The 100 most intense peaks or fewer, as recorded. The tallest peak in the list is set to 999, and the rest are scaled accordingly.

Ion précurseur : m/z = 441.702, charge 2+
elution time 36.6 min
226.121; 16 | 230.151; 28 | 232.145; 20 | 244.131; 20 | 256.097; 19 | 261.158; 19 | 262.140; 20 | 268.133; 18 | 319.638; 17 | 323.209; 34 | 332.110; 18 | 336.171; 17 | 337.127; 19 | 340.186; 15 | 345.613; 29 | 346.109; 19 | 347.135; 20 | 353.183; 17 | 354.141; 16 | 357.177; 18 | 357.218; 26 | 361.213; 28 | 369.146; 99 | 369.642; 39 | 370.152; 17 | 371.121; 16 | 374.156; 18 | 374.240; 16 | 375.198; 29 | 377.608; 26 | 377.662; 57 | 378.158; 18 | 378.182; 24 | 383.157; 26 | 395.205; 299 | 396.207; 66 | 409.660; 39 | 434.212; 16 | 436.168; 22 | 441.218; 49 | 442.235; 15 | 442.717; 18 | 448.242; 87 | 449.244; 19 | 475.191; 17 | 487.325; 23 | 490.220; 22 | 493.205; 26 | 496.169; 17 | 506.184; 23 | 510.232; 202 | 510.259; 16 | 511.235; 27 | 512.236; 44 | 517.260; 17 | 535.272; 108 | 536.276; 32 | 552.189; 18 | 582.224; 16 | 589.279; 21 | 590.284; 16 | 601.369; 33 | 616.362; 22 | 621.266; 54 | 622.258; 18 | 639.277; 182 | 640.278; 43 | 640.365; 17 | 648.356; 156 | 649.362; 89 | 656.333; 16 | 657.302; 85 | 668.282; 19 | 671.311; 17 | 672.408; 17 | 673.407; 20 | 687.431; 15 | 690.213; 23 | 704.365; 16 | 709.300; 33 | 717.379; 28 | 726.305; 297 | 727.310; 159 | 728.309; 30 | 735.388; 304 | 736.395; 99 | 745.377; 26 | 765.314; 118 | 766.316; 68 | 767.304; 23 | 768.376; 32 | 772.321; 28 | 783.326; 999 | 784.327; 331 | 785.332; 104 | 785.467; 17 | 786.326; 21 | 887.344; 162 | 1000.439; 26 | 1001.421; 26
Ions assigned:
  232.15 y_2
  395.21 y_3
  510.23 y_4
  639.28 y_5
  726.31 y_6
  783.33 y_7
  244.13 b_3
  378.18 y_3-NH3
  493.21 y_4-NH3
  621.27 y_5-H2O
  622.26 y_5-NH3
  765.31 y_7-H2O
  383.16 y_7-H2O^2
  226.12 b_3-H2O
  332.11 SED internal
  396.21 y_3 M+1
  511.24 y_4 M+1
  640.28 y_5 M+1
  727.31 y_6 M+1
  728.31 y_6 M+2
  766.32 y_7-H2O M+1
  784.33 y_7 M+1
  785.33 y_7 M+2
Candidate peptides:
1) VGSEDYGR (99%)
Formula: C36H55N11O15; Calculated monoisotopic mass: 881.3879 Da; Bond coverage: 6 of 7; Organism: Homo sapiens; Measured neutral mass: 881.389 Da; Peptide ends: one end was not made by the enzyme; Residues whose order the peaks leave open: G7-R8

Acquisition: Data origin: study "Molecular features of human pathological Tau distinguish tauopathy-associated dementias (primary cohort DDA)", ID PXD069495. The sample under study is from Homo sapiens. Conditions of this sample: material: cerebral cortex; clinical group: chronic traumatic encephalopathy; extract: sarkosyl-insoluble fraction. Digestion: trypsin. Data were collected on timsTOF Pro.